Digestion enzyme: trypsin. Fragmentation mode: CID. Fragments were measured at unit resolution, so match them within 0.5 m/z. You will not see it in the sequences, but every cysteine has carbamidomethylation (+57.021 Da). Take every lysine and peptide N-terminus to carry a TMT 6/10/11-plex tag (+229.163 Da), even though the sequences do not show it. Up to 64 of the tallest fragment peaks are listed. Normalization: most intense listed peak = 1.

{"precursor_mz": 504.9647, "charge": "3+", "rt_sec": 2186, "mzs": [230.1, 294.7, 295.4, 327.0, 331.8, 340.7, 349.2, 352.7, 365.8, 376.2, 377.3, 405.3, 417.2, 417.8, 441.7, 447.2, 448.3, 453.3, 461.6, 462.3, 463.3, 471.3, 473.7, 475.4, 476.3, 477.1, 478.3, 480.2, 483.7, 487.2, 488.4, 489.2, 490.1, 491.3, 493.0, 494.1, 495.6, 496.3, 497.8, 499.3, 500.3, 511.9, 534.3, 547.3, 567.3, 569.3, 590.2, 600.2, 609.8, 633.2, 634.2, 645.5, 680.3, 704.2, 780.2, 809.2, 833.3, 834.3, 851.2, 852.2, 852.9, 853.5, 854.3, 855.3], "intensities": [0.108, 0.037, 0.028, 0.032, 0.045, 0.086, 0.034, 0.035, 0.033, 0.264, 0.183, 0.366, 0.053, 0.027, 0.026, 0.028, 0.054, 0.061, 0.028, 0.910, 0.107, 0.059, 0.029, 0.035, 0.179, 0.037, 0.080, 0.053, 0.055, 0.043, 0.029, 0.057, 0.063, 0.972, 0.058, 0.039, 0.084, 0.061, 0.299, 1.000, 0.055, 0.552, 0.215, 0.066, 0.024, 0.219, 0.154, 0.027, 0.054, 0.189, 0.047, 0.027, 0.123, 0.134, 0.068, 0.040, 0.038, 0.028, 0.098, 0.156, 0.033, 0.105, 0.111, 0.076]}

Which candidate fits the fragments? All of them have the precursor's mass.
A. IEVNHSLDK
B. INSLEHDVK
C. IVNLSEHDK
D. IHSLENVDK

Answer: D
Matched b and y ions per candidate: 5 for A, 6 for B, 4 for C and 18 for D.

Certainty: high
Assignments:
499.3: parent-H2O 3+
491.3: y2
462.3: b6 2+ or b2-H2O
511.9: b7 2+
405.3: b5 2+
376.2: y1
569.3: b8 2+
590.2: y3
704.2: y4
680.3: b4
340.7: b4 2+
480.2: b2
417.2: y5 2+
352.7: y4 2+
473.7: y6 2+
567.3: b3